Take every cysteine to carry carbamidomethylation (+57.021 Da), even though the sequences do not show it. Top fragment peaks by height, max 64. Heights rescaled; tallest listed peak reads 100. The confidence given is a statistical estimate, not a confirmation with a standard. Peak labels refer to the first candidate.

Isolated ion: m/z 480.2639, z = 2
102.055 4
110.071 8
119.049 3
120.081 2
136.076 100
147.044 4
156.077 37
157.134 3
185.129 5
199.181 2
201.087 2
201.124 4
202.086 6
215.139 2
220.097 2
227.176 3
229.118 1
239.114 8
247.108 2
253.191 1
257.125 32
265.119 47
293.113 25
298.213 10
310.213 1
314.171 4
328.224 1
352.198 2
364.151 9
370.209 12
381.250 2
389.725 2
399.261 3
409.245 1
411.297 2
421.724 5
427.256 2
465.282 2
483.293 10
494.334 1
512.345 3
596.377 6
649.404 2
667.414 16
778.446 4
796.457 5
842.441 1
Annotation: 136.076: immonium Y, 265.119: a2, 156.077: y1, 257.125: y2, 293.113: b2, 667.414: y6, 370.209: y3, 483.293: y4, 298.213: internal-ALL, 364.151: b3, 110.071: immonium H, 239.114: y2-H2O, 596.377: y5, 796.457: y7, 185.129: internal-AL, 102.055: immonium E, 778.446: y7-H2O, 314.171: internal-EAL, 227.176: internal-LL, 157.134: internal-AL-CO, 649.404: y6-H2O, 389.725: y7-H2O++, 427.256: internal-EALL, 215.139: internal-LT, 411.297: internal-ALLL, 352.198: y3-H2O, 201.087: internal-EA, 199.181: internal-LL-CO, 465.282: y4-H2O, 328.224: internal-LLT, 310.213: internal-LLT-H2O
Hits: {"YEALLLTH": 0.99}
Modified residues: none | Calculated monoisotopic mass: 958.5124 Da | Precursor mass error: +0.9 ppm | Cleavages seen: 7 of 7 | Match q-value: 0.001 | From protein: Fibrinogen gamma chain (Fgg, Q8VCM7) | Location: 121-128 | Taxon: Mus musculus | Measured neutral mass: 958.513 Da | Cleavage: one end was not made by the enzyme | Residues the ladder does not order: none

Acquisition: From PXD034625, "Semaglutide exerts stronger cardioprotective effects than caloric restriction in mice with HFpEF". This one is from Mus musculus. Proteins from plasma digested with trypsin, peptides fractionated offline (Dionex Ultimate 3000), separated by Easy-nLC 1200 and measured on Orbitrap Exploris 480 or Q Exactive HF; DDA library runs, DIA for samples. The sample: material: blood plasma. The digest was prepared with trypsin. Fragmentation mode: HCD.